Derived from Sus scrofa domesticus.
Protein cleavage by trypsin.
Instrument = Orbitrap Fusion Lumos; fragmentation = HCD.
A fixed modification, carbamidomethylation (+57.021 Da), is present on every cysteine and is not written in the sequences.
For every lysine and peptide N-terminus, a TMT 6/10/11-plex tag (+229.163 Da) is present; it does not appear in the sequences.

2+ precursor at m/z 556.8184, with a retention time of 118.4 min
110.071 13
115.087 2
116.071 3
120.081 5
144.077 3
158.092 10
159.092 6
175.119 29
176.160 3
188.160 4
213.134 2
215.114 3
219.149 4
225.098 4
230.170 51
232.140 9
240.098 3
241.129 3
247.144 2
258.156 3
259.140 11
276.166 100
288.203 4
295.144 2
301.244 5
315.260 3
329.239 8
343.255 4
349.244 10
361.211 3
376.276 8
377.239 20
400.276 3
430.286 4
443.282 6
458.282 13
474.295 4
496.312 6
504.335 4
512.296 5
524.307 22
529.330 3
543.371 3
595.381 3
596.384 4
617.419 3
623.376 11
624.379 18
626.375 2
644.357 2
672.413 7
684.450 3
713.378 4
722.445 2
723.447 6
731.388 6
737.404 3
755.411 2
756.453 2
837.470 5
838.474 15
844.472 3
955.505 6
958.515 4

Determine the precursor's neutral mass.
M = (m/z − 1.00728) × 2 = 1111.622 Da.

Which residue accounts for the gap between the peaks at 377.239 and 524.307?
Gap of 147.068 observed, consistent with residue mass 147.068 for phenylalanine (F).

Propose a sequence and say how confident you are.
FFVVDTR
Confidence: confident, 99%

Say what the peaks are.
120.081 imm. F
158.092 y1-NH3
175.119 y1
219.149 int. FV-CO
230.170 tag ion
247.144 int. FV
258.156 y2-H2O
259.140 y2-NH3
276.166 y2
349.244 a1
377.239 b1
496.312 a2
524.307 b2
595.381 a3
623.376 b3
722.445 b4
837.470 b5

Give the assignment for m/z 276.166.
The peak at m/z 276.166 is the ion y2, which here means the last 2 residues (TR), charge 1+.

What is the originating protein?
Dipeptidyl peptidase 4 (DPP4, P22411), residues 268 to 274 (other genes whose proteins hold it: 20).

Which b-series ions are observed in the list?
b1, b2, b3, b4 and b5.

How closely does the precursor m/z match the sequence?
Taking 556.8187 as the calculated m/z, the error equals -0.6 ppm.